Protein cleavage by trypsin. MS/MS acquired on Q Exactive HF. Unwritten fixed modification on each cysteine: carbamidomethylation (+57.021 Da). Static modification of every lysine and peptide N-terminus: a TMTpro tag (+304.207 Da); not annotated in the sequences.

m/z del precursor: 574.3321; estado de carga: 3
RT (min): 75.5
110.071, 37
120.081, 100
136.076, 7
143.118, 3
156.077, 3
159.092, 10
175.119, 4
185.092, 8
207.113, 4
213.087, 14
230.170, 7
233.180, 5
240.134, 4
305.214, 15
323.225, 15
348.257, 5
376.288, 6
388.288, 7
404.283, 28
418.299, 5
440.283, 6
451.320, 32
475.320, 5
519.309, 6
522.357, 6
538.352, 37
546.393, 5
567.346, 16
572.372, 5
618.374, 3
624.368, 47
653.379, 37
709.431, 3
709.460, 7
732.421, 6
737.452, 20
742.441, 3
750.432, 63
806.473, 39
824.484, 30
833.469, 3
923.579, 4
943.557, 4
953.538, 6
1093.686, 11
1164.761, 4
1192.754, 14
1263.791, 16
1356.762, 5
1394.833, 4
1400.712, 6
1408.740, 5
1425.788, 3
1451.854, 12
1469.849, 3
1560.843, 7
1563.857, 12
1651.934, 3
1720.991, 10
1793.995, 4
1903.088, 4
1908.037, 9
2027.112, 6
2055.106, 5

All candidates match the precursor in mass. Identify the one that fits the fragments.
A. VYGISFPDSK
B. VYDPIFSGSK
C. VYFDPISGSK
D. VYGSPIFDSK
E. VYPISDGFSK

Answer: A (VYGISFPDSK). Matched b and y ions stand at 9 for A, 4 for B, 4 for C, 6 for D and 5 for E.

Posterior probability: 99%
Peaks accounted for: y1 = 451.32, y2 = 538.35, y3 = 653.38, y4 = 750.43, b1 = 404.28, b2 = 567.35, b3 = 624.37, b4 = 737.45, b5 = 824.48, y4-H2O = 732.42, b5-H2O = 806.47, b6-H2O = 953.54, a1 = 376.29, a4 = 709.46, PD-CO internal = 185.09, PD internal = 213.09, F immonium = 120.08, Y immonium = 136.08, cleaved tag = 305.21